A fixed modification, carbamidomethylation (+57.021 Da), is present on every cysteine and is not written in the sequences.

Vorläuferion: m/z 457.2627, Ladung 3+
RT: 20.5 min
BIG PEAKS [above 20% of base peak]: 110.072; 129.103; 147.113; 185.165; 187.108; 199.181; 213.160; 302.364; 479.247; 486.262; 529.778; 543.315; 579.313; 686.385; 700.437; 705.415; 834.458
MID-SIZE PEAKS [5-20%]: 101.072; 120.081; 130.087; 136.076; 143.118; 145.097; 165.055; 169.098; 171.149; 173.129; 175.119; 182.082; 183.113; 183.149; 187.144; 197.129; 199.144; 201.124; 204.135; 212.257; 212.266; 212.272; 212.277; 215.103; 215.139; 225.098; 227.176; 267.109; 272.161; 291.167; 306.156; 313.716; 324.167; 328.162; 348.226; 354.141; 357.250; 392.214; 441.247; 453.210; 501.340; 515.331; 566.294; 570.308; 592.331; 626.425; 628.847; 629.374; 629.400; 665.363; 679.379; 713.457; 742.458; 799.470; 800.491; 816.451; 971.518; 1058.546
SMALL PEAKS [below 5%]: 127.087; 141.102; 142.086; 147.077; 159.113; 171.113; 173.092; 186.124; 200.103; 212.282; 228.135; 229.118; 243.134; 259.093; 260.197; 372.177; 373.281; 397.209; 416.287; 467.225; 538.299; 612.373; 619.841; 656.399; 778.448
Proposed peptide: LVVSHEILSTSGK - 50%; else LVVSHEIISTSGK - 50%
Observed mass: 1368.766 Da
Interpreted peaks (first sequence):
* 110.072 = H immonium
* 129.103 = y1-H2O
* 130.087 = y1-NH3
* 147.113 = y1
* 171.149 = int(VV-CO)
* 173.129 = int(LS-CO)
* 183.113 = int(LS-H2O)
* 185.165 = a2
* 186.124 = y2-H2O
* 187.108 = y2-NH3
* 199.144 = int(VV)
* 199.181 = int(IL-CO)
* 201.124 = int(LS)
* 204.135 = y2
* 213.160 = b2
* 215.139 = int(EI-CO)
* 225.098 = int(SH)
* 227.176 = int(IL)
* 243.134 = int(EI)
* 267.109 = int(HE)
* 291.167 = y3
* 306.156 = int(VSH-H2O)
* 324.167 = int(VSH)
* 354.141 = int(SHE)
* 392.214 = y4
* 453.210 = int(VSHE)
* 467.225 = int(SHEI)
* 479.247 = y5
* 486.262 = y9++
* 529.778 = y10++
* 570.308 = y11-H2O++
* 579.313 = y11++
* 592.331 = y6
* 619.841 = y12-H2O++
* 628.847 = y12++
* 665.363 = b6
* 705.415 = y7
* 778.448 = b7
* 816.451 = y8-H2O
* 834.458 = y8
* 971.518 = y9
* 1058.546 = y10

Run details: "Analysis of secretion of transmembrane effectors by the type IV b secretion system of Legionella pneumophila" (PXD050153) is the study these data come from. Species sampled: Legionella pneumophila. Protease: trypsin. Acquisition details: instrument Q Exactive, fragmentation HCD.